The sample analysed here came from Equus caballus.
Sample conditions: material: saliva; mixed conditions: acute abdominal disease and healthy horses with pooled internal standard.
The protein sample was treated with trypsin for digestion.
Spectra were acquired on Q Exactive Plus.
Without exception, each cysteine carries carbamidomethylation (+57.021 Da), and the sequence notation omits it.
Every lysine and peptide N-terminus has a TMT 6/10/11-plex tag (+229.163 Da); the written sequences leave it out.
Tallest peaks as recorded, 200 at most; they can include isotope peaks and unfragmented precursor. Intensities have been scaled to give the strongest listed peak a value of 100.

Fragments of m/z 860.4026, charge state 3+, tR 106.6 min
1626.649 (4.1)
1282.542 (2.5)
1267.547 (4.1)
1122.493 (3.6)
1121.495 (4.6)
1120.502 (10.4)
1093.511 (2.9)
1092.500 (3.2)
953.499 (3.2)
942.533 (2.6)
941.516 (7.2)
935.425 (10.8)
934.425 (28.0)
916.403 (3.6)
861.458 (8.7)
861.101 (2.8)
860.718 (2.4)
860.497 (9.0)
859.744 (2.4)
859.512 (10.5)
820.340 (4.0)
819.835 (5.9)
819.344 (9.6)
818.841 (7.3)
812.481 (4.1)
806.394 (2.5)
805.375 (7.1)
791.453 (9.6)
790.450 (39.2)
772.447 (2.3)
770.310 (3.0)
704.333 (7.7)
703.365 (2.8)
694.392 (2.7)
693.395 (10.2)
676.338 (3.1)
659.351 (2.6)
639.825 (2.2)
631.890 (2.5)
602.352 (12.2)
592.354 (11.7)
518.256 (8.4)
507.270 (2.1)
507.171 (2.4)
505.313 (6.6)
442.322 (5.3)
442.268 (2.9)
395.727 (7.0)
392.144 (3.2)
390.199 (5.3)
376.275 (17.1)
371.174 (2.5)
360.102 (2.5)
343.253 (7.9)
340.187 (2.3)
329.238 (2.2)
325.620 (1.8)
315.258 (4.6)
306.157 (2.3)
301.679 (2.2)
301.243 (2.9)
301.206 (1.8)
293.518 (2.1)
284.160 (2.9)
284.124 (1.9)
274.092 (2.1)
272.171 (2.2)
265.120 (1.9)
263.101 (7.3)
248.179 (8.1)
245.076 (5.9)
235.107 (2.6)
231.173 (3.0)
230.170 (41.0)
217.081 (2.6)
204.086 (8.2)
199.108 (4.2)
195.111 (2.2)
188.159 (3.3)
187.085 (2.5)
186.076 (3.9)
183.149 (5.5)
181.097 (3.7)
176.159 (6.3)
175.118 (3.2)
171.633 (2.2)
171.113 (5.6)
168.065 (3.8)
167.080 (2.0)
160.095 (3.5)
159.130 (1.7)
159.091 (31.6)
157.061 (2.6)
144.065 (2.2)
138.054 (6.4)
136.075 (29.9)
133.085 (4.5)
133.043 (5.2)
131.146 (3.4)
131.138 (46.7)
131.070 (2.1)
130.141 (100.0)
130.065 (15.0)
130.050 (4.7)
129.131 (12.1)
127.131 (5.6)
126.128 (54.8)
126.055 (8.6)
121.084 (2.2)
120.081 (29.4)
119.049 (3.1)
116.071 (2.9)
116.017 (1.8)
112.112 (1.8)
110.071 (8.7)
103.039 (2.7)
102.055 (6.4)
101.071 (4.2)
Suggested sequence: CQWTEWFDEDYPTSEK [99%]
Calculated monoisotopic mass: 2578.1728 Da
Mass error: +5.1 ppm
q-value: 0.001
Protein match: VWFD domain-containing protein (A0A3Q2HF40)
Location: 1381-1396
Species: Equus caballus
Observed mass: 2578.186 Da
Residues the ladder does not order: D8-D10
Explained peaks:
101.071: Imm-Q
102.055: Imm-E
120.081: Imm-F
121.084: Imm-F isotope
126.128: reporter ion
127.131: reporter ion
129.131: reporter ion
130.141: reporter ion
131.138: reporter ion
131.146: reporter ion
133.043: Imm-C(cam)
136.075: Imm-Y
159.091: Imm-W
160.095: Imm-W isotope
171.113: int PT-CO
181.097: int PT-H2O
199.108: int PT
217.081: int SE
230.170: cleaved tag
231.173: cleaved tag isotope
235.107: int FD-CO
245.076: int DE
263.101: int FD
360.102: int DED
376.275: y1
390.199: b1
392.144: int FDE
395.727: y5 2+
505.313: y2
507.171: int FDED
518.256: b2
592.354: y3
676.338: a3
693.395: y4
694.392: y4 isotope
704.333: b3
772.447: y5-H2O
790.450: y5
791.453: y5 isotope
805.375: b4
916.403: b5-H2O
934.425: b5
935.425: b5 isotope
953.499: y6
1120.502: b6
1267.547: b7
1626.649: b10